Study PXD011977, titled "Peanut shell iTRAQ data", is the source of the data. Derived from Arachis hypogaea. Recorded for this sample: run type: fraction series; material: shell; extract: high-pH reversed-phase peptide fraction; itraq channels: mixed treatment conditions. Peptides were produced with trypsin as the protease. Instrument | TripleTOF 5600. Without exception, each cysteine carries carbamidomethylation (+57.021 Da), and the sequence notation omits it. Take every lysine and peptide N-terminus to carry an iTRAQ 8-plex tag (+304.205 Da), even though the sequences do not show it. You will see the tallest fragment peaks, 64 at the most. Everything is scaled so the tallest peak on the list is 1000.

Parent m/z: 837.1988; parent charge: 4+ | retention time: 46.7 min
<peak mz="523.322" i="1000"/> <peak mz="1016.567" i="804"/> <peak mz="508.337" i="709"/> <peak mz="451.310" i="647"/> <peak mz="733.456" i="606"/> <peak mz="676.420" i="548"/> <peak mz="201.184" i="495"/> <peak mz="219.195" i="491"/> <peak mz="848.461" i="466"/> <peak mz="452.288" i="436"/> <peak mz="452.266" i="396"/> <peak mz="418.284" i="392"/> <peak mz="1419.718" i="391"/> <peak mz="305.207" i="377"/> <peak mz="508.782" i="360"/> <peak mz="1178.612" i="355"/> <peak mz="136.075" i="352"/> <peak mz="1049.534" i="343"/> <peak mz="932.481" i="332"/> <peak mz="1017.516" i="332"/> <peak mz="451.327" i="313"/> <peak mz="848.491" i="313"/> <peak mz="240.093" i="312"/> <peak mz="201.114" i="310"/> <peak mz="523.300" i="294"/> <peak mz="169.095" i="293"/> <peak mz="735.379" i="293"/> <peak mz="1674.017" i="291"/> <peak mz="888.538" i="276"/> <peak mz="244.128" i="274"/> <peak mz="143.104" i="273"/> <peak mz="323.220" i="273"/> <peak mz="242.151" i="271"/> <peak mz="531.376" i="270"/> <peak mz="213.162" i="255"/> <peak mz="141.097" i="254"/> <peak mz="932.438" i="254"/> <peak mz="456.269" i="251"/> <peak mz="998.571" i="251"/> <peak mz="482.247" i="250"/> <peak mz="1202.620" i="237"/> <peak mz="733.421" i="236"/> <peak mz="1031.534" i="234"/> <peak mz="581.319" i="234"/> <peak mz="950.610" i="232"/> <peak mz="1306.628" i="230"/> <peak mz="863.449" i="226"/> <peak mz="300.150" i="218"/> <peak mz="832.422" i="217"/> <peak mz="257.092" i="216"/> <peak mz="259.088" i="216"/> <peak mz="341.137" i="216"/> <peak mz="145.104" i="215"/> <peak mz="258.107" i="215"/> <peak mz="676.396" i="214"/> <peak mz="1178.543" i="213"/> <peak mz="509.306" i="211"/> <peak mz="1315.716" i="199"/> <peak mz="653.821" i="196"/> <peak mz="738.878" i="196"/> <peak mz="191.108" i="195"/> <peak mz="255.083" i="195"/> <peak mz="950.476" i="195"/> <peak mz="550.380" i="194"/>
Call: FAPDQSVEQLGVSGVLVLDAPAN[Deamidated]GPAGK
Estimated confidence: 0.98
Formula: C135[13C]14H241N37[15N]2O47 | Theoretical neutral mass: 3344.8077 Da | Mass error: -12.4 ppm | Cleavages seen: 17 of 27 | Observed mass: 3344.766 Da | Stretches of unproven order: P3-D4, G11-V17, D19-A20, P21-A22, P25-A26
Interpreted peaks:
<peak mz="523.322" i="1000"/>[b2] <peak mz="1016.567" i="804"/>[y8] <peak mz="508.337" i="709"/>[y2] <peak mz="451.310" i="647"/>[y1] <peak mz="733.456" i="606"/>[y5] <peak mz="676.420" i="548"/>[y4] <peak mz="201.184" i="495"/>[n/a] <peak mz="219.195" i="491"/>[n/a] <peak mz="848.461" i="466"/>[n/a] <peak mz="452.288" i="436"/>[b1] <peak mz="452.266" i="396"/>[n/a] <peak mz="418.284" i="392"/>[n/a] <peak mz="1419.718" i="391"/>[b10] <peak mz="305.207" i="377"/>[n/a] <peak mz="508.782" i="360"/>[y8^2] <peak mz="1178.612" i="355"/>[b8] <peak mz="136.075" i="352"/>[n/a] <peak mz="1049.534" i="343"/>[b7] <peak mz="932.481" i="332"/>[b6-18] <peak mz="1017.516" i="332"/>[n/a] <peak mz="451.327" i="313"/>[n/a] <peak mz="848.491" i="313"/>[y6] <peak mz="240.093" i="312"/>[n/a] <peak mz="201.114" i="310"/>[n/a] <peak mz="523.300" i="294"/>[n/a] <peak mz="169.095" i="293"/>[n/a] <peak mz="735.379" i="293"/>[b4] <peak mz="1674.017" i="291"/>[n/a] <peak mz="888.538" i="276"/>[n/a] <peak mz="244.128" i="274"/>[int GVS] <peak mz="143.104" i="273"/>[n/a] <peak mz="323.220" i="273"/>[n/a] <peak mz="242.151" i="271"/>[n/a] <peak mz="531.376" i="270"/>[n/a] <peak mz="213.162" i="255"/>[n/a] <peak mz="141.097" i="254"/>[n/a] <peak mz="932.438" i="254"/>[n/a] <peak mz="456.269" i="251"/>[n/a] <peak mz="998.571" i="251"/>[n/a] <peak mz="482.247" i="250"/>[n/a] <peak mz="1202.620" i="237"/>[y10] <peak mz="733.421" i="236"/>[n/a] <peak mz="1031.534" i="234"/>[b7-18] <peak mz="581.319" i="234"/>[n/a] <peak mz="950.610" i="232"/>[n/a] <peak mz="1306.628" i="230"/>[b9] <peak mz="863.449" i="226"/>[b5] <peak mz="300.150" i="218"/>[n/a] <peak mz="832.422" i="217"/>[n/a] <peak mz="257.092" i="216"/>[n/a] <peak mz="259.088" i="216"/>[n/a] <peak mz="341.137" i="216"/>[n/a] <peak mz="145.104" i="215"/>[n/a] <peak mz="258.107" i="215"/>[n/a] <peak mz="676.396" i="214"/>[n/a] <peak mz="1178.543" i="213"/>[n/a] <peak mz="509.306" i="211"/>[n/a] <peak mz="1315.716" i="199"/>[y11] <peak mz="653.821" i="196"/>[n/a] <peak mz="738.878" i="196"/>[n/a] <peak mz="191.108" i="195"/>[n/a] <peak mz="255.083" i="195"/>[n/a] <peak mz="950.476" i="195"/>[b6] <peak mz="550.380" i="194"/>[n/a]